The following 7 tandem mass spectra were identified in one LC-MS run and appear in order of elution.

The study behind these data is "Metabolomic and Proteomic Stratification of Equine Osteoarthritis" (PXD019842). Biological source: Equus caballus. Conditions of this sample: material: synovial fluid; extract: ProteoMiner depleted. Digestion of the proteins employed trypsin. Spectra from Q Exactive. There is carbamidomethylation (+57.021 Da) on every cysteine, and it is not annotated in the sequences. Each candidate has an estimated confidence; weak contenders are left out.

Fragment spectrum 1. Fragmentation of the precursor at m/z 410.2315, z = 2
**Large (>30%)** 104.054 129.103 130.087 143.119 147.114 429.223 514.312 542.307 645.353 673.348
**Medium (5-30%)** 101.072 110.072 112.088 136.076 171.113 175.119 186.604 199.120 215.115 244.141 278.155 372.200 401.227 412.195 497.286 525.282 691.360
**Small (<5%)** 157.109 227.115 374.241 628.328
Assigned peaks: y1+ +K (147.114); y2+ +M (278.155); b2+ +RS (244.141); b3+ +Q (372.200); b4+ +G (429.223); b4++ (215.115); b5+ +L (542.307); b6+ +M (673.348); y1-H2O+ (129.103); y1-NH3+ (130.087); b2-NH3+ (227.115); b4-NH3+ (412.195); b5-NH3+ (525.282); a5+ (514.312); a6+ (645.353); prec-H2O++ (401.227); int(GL-CO) (143.119); int(GL) (171.113); imm. Q (101.072); imm. M (104.054); imm. R-NH3 (112.088)
Match: RSQGLMK
Probability correct: 0.99
Alternatives: nothing close
Error: +6.3 ppm
Backbone bonds with an ion: 5 of 6

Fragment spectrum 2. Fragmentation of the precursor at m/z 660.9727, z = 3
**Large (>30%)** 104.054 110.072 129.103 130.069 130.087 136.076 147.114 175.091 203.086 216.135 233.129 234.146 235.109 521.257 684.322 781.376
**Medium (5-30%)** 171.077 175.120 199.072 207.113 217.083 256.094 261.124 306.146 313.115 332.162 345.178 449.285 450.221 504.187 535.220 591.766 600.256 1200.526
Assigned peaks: y1+ +K (147.114); y2+ +S (234.146); y4+ +SE (450.221); y5+ +A (521.257); y6+ +Y (684.322); y7+ +P (781.376); b2+ +MA (203.086); b10+ (1200.526); y1-H2O+ (129.103); y1-NH3+ (130.087); y2-H2O+ (216.135); y3-H2O+ (345.178); b9-H2O++ (535.220); b10-H2O++ (591.766); a2+ (175.091); int(SE-H2O) (199.072); int(YA-CO) (207.113); int(SE) (217.083); int(PY-CO) (233.129); int(YA) (235.109); int(PY) (261.124); int(PYA) (332.162); imm. M (104.054); imm. H (110.072); imm. Y (136.076)
Match: MATQHRDCSLPYASESK
Probability correct: 0.90
Alternatives: nothing close
Error: +6.7 ppm
Backbone bonds with an ion: 7 of 16

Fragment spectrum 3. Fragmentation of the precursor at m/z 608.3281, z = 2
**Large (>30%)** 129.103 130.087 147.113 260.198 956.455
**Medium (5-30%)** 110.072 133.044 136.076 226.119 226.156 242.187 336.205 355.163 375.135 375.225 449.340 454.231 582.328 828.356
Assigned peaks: y1+ +K (147.113); y2+ +I (260.198); y3+ +D (375.225); b2+ +KP (226.156); b5+ +QEV (582.328); b8+ +CVD (956.455); y1-H2O+ (129.103); y1-NH3+ (130.087); y2-H2O+ (242.187); b3-H2O+ (336.205); int(PQ) (226.119); int(PQE) (355.163); int(CVD) (375.135); int(PQEV) (454.231); imm. C(cam) (133.044)
Match: KPQEVCVDIK
Probability correct: 0.99
Alternatives: nothing close
Error: +7.2 ppm
Backbone bonds with an ion: 5 of 9

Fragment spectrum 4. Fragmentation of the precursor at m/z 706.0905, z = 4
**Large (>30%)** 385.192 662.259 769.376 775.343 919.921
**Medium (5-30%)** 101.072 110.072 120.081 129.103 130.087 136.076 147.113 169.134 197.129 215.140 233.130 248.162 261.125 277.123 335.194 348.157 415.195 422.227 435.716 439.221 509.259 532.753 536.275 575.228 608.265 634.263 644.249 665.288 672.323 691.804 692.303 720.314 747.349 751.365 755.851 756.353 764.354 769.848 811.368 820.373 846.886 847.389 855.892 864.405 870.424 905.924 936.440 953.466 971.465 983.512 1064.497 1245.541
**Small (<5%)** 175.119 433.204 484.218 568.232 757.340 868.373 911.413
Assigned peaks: y1+ +K (147.113); y2+ +T (248.162); y3+ +S (335.194); y4+ +S (422.227); y5+ +S (509.259); y6+ +Y (672.323); y7+ +P (769.376); y7++ (385.192); y8+ +T (870.424); y8++ (435.716); y9+ +L (983.512); b3+ +REE (415.195); b4+ +C (575.228); b5+ +S (662.259); b6+ +I (775.343); b8+ +PV (971.465); b11+ +CGG (1245.541); b12++ +H (691.804); b13++ +G (720.314); b14++ +V (769.848); b15++ +T (820.373); b16++ +A (855.892); b17++ +Q (919.921); y1-H2O+ (129.103); y1-NH3+ (130.087); y7-H2O+ (751.365); b5-H2O+ (644.249); b6-H2O+ (757.340); b15-H2O++ (811.368); b16-H2O++ (846.886); b17-NH3++ (911.413); a5+ (634.263); a6+ (747.349); int(PV-CO) (169.134); int(PV) (197.129); int(LT) (215.140); int(PY-CO) (233.130); int(PY) (261.125); int(PYS) (348.157); int(PVCGGH) (608.265); imm. Q (101.072); imm. H (110.072); imm. Y (136.076); b12++ 13C (692.303); b16-H2O++ 13C (847.389)
Match: REECSIPVCGGHGVTAQLTPYSSSTK
Probability correct: 0.99
Alternatives: nothing close
Error: +5.6 ppm
Backbone bonds with an ion: 20 of 25

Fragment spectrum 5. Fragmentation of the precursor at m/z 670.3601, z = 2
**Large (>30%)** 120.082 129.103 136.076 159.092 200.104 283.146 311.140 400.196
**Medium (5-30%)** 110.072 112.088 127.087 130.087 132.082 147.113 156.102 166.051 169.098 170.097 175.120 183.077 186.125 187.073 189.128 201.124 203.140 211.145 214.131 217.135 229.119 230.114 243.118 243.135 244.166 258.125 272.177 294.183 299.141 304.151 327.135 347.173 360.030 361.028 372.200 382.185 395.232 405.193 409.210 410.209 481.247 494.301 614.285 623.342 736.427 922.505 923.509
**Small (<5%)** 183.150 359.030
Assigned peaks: y1+ +K (147.113); y2+ +F (294.183); y3+ +T (395.232); y4+ +V (494.301); y5+ +E (623.342); y6+ +I (736.427); y7+ +W (922.505); b2+ +AQ (200.104); b3+ +F (347.173); y1-H2O+ (129.103); y1-NH3+ (130.087); b2-NH3+ (183.077); b4-H2O+ (400.196); int(FAW) (405.193); imm. F (120.082); imm. W (159.092); y7+ 13C (923.509)
Match: AQFAWIEVTFK
Probability correct: 0.99
Alternatives: nothing close
Error: +6.3 ppm
Backbone bonds with an ion: 9 of 10

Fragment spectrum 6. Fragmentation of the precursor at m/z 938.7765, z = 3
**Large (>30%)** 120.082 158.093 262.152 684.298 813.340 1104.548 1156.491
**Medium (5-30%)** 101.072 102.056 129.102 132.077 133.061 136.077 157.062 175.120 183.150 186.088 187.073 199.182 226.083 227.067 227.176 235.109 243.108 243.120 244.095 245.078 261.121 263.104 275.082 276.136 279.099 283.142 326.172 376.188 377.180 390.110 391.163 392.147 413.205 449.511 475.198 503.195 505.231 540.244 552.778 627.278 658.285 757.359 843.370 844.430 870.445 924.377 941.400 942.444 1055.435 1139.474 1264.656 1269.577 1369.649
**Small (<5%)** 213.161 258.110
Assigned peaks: y1+ +R (175.120); y2+ +S (262.152); y3+ +D (377.180); y4+ +Y (540.244); y5+ +S (627.278); y6+ +G (684.298); y7+ +E (813.340); y8+ +Q (941.400); y9+ +N (1055.435); y10+ +T (1156.491); y11+ +I (1269.577); b2+ +NA (186.088); b3+ +P (283.142); b8+ (843.370); b9+ +V (942.444); y8-NH3+ (924.377); y10-NH3+ (1139.474); a2+ (158.093); int(EG) (187.073); int(VI) (213.161); int(DE-H2O) (227.067); int(FD-CO) (235.109); int(NQ) (243.108); int(DE) (245.078); int(QE) (258.110); int(FD) (263.104); int(YD) (279.099); int(PLD) (326.172); int(IFD) (376.188); int(FDE) (392.147); int(PLDS) (413.205); int(IFDE) (505.231); int(PLDSNM) (658.285); imm. Q (101.072); imm. E (102.056); imm. F (120.082); imm. Y (136.077)
Match: NAPLDSNMVIFDEVITNQEGSYDSR
Probability correct: 0.99
Alternatives: nothing close
Error: +9.3 ppm
Backbone bonds with an ion: 15 of 24

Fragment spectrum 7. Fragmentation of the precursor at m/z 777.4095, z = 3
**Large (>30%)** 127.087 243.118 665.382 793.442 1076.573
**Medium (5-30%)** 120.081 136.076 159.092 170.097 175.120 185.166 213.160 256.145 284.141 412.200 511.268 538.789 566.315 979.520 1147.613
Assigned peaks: y1+ +R (175.120); y4+ +MIF (566.315); y5+ +V (665.382); y6+ +Q (793.442); y7+ +W (979.520); y8+ +P (1076.573); y8++ (538.789); y9+ +A (1147.613); b2+ +IV (213.160); a2+ (185.166); int(PW-CO) (256.145); int(PW) (284.141); int(PWQ) (412.200); int(PWQV) (511.268); imm. F (120.081); imm. W (159.092)
Match: IVEGWDAELGLAPWQVMIFR
Probability correct: 0.90
Alternatives: nothing close
Error: +5.9 ppm
Backbone bonds with an ion: 8 of 19